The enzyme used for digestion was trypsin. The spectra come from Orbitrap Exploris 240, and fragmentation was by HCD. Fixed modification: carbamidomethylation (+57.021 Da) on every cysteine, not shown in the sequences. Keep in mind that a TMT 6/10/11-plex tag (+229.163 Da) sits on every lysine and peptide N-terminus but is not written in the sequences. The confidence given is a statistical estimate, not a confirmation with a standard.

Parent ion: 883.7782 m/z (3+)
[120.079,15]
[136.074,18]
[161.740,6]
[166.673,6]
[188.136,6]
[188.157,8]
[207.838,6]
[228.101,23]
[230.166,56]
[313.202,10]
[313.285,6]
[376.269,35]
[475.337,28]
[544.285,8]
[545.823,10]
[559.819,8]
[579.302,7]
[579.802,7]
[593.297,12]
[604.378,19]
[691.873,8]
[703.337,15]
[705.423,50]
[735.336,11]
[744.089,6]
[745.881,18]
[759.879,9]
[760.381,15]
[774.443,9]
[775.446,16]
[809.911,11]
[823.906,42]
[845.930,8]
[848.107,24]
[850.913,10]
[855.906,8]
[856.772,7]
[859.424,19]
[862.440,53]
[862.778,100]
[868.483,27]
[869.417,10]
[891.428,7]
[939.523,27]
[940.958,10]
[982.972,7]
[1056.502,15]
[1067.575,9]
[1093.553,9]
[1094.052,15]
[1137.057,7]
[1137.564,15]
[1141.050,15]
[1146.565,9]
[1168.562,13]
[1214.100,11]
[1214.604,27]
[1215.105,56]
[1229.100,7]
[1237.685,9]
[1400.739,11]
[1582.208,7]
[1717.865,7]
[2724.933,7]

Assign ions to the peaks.
y1 +K (376.269); y2 +V (475.337); y3 +E (604.378); y4 +T (705.423); y5 +Y (868.483); y6 +A (939.523); y7 +Q (1067.575); y9 +GL (1237.685); y10 +Y (1400.739); y18++ (1093.553); y19++ +S (1137.057); b12++ (735.336); b14++ +LQ (855.906); b15++ +A (891.428); y10-H2O++ (691.873); b4-CH4SO (544.285); precursor-CH4SO+++ (862.440); imm Y (136.074); tag ion (230.166); precursor-CH4SO+++ M+1 (862.778); y18++ M+1 (1094.052); y19++ M+1 (1137.564)

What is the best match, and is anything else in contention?
#1 M[Oxidation]SGSGRELGEYGLQAYTEVK	0.99

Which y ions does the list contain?
y1, y2, y3, y4, y5, y6, y7, y9, y10, y18 and y19.

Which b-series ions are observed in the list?
b12, b14 and b15.